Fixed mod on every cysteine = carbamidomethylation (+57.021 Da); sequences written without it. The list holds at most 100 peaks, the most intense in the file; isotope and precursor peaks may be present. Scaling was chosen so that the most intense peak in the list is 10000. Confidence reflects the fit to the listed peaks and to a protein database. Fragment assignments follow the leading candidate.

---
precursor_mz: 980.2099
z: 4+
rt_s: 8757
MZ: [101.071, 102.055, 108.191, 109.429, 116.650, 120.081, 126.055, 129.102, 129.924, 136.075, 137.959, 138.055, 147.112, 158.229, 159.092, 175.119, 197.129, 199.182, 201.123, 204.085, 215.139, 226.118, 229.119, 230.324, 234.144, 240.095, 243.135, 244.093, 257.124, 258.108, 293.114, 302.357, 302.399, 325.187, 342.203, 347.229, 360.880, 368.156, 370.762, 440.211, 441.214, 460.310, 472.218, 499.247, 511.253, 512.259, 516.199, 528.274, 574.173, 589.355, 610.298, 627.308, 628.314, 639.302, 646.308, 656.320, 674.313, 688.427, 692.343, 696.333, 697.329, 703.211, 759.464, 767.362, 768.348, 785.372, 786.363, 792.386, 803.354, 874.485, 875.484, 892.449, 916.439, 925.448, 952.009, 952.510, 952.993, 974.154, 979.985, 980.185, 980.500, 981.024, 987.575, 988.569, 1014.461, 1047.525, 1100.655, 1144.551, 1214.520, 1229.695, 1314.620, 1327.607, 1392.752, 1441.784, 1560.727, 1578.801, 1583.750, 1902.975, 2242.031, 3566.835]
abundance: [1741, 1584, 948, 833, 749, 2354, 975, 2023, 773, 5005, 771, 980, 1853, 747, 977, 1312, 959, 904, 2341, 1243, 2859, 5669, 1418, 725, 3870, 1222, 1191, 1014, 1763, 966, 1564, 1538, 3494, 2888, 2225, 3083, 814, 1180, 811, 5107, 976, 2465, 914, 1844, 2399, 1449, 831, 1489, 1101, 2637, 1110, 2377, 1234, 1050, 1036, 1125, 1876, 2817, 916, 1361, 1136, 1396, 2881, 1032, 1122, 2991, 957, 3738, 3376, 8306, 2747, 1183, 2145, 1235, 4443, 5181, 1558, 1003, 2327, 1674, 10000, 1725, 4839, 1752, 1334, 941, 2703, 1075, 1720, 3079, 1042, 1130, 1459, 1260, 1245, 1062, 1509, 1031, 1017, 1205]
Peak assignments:
  874.485 y_8
  226.118 internal-PQ
  952.510 y_17^2+ M+1
  440.211 internal-PQVD
  136.075 Y immonium
  987.575 y_9
  952.009 y_17^2+
  234.144 y_2
  347.229 y_3
  1229.695 y_11
  785.372 b_7
  325.187 internal-VPQ
  759.464 y_7
  215.139 a_2
  688.427 y_6
  875.484 y_8 M+1
  1100.655 y_10
  589.355 y_5
  460.310 y_4
  511.253 internal-PQVDA
  627.308 b_5
  201.123 internal-LS
  342.203 internal-LLD
  129.102 y_1-H2O
  674.313 internal-PQVDAY
  147.112 y_1
  499.247 b_4
  257.124 internal-QQ
  988.569 y_9 M+1
  101.071 Q immonium
  1214.520 b_12
  102.055 E immonium
  293.114 internal-YE
  1392.752 y_12
  512.259 internal-PQVDA M+1
  229.119 internal-EV
  696.333 b_6-H2O
  1014.461 b_10
  628.314 b_5 M+1
  240.095 internal-EQ-H2O
  243.135 b_2
  697.329 b_6-H2O M+1
  768.348 b_7-NH3
  610.298 b_5-NH3
  1578.801 y_14
  767.362 b_7-H2O
  1902.975 y_17
  244.093 internal-GDA
  441.214 internal-PQVD M+1
  258.108 internal-EQ
  197.129 internal-VP
  786.363 b_7 M+1
  472.218 internal-QQQS
Suggested sequence: LEQQQSAGGDAEGGGDDGDEVPQVDAYELLDAVEILSK
Assignment confidence: 99%
Runners-up: none in contention
Chemical formula: C164H257N43O68
Calculated mass: 3916.7974 Da
Precursor error: +3.3 ppm
Share of listed intensity explained: 63%
Bond coverage: 20 of 37
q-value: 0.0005

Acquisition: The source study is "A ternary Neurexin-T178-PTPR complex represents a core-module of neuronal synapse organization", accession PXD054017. Species in the dataset: Mus musculus and Rattus norvegicus. Experimental condition: material: brain membrane fraction; treatment: none (input membranes); method: Q Exactive HF-X, HCD top25. The protein sample was treated with trypsin for digestion. Fragmentation | HCD.